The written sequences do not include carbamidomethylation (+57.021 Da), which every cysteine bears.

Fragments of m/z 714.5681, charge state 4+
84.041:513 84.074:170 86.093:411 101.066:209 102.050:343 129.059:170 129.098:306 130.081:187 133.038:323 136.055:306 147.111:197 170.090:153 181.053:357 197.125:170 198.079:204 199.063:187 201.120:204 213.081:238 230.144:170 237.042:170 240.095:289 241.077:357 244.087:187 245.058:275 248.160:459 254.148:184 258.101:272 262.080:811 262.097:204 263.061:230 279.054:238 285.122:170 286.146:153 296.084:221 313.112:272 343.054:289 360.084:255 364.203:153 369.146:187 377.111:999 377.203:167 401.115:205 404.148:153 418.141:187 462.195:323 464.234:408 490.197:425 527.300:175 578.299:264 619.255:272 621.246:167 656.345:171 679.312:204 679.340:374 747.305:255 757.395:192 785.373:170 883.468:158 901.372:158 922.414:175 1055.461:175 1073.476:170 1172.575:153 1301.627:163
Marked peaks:
147.11 → y1 +K
248.16 → y2 +T
377.20 → y3 +E
464.23 → y4 +S
922.41 → y8
377.11 → b3 +NM[Oxidation]D
490.20 → b4 +L
747.31 → b6 +EQ
245.06 → b2-NH3
313.11 → b3-CH4SO
360.08 → b3-NH3
418.14 → int. QEC
Candidate: NM[Oxidation]DLEQECEQLREELNETNSETK
Certainty: 0.90
Modifications: oxidation on M2; Precursor mass error: +7.0 ppm; Matched intensity: 25%; Cleavages seen: 8 of 22; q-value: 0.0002; Protein match: DNA-directed RNA polymerase subunit beta' (rpoC, A6TGP1); Position in protein: 191-213; Protein's organism: Klebsiella pneumoniae; Precursor neutral mass: 2854.243 Da; Order not fixed by the main ion series: N1-D3, E5-Q6, E7-L15, N16-N19

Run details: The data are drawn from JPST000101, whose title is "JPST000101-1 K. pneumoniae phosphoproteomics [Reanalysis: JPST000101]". Biological source: Klebsiella pneumoniae. Sample details: extract: phosphopeptide enrichment. Protease for the digest: trypsin. Which instrument? TripleTOF 5600.